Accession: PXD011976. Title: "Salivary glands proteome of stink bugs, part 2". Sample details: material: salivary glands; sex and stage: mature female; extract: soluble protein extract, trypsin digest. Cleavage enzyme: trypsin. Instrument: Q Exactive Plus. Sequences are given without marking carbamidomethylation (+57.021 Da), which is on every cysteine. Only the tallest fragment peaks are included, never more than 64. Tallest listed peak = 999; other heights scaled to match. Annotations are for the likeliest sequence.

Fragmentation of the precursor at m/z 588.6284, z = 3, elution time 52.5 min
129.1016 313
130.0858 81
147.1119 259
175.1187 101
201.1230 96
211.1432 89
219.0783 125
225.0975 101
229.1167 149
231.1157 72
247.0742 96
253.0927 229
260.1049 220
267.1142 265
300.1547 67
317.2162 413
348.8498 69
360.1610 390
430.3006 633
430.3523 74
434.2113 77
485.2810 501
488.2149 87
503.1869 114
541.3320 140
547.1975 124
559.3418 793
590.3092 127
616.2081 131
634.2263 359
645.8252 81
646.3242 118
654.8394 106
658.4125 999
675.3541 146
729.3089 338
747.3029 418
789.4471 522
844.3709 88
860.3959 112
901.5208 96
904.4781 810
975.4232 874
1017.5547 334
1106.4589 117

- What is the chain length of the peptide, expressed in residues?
  The peptide is 15 residues long.

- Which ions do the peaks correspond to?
  147.1119,y1 +K
317.2162,y3 +GI
430.3006,y4 +L
559.3418,y5 +E
658.4125,y6 +V
789.4471,y7 +M
904.4781,y8 +D
1017.5547,y9 +L
547.1975,b4
634.2263,b5 +S
747.3029,b6 +I
860.3959,b7 +L
975.4232,b8 +D
488.2149,b8^2
1106.4589,b9 +M
129.1016,y1-H2O
130.0858,y1-NH3
541.3320,y5-H2O
616.2081,b5-H2O
729.3089,b6-H2O
267.1142,a2
201.1230,int(SI)
219.0783,int(DM-CO)
225.0975,int(HS)
229.1167,int(LD)
231.1157,int(MV)
247.0742,int(DM)
253.0927,int(DH)
300.1547,int(ELG)
503.1869,int(YDHS)

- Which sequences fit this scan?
  MYDHSILDMVELGIK [99%]

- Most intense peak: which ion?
  Assignment for m/z 658.4125: y6, i.e. the last 6 residues (VELGIK), charge 1+.

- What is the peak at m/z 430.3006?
  m/z: 430.3006 | Ion: y4 | Description: the last 4 residues (LGIK), charge 1+

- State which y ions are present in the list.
  y1, y3, y4, y5, y6, y7, y8 and y9.

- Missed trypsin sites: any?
  It has none.